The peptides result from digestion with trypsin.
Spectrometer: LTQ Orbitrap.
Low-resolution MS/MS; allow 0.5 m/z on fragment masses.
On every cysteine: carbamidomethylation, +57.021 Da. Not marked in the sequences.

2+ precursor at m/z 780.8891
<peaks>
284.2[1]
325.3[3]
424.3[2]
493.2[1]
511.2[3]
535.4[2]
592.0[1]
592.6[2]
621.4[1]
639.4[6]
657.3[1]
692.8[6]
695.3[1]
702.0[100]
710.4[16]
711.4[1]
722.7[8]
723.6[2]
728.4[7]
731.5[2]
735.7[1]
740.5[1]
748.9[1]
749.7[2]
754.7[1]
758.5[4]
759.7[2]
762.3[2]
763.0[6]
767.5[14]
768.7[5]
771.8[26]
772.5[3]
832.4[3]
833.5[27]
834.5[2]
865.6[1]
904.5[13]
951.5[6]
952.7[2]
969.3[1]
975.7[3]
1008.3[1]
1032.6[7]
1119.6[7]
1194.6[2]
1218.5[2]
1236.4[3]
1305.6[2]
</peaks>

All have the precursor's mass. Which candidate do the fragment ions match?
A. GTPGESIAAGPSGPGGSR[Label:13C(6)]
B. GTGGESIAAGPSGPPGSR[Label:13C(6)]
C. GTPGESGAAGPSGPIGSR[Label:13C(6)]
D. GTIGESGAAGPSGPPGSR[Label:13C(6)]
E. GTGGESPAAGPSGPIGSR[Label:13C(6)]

C: GTPGESGAAGPSGPIGSR[Label:13C(6)]. Count the b and y ions that match: 7 for A, 3 for B, 14 for C, 3 for D and 11 for E.

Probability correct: 0.99
Explained peaks: 325.3 = y3+ | 511.2 = b6-H2O+ | 535.4 = y5+ | 639.4 = b8-H2O+ | 702.0 = y16++ | 710.4 = b9-H2O+ | 711.4 = b9-H2O+ isotope | 728.4 = b9+ | 758.5 = y8-H2O+ | 767.5 = b10-H2O+ | 768.7 = b10-H2O+ isotope | 771.8 = p-H2O++ | 833.5 = y9+ | 834.5 = y9+ isotope | 904.5 = y10+ | 951.5 = b12-H2O+ | 952.7 = b12-H2O+ isotope | 975.7 = y11+ | 1032.6 = y12+ | 1119.6 = y13+ | 1218.5 = b15-H2O+ | 1305.6 = y15+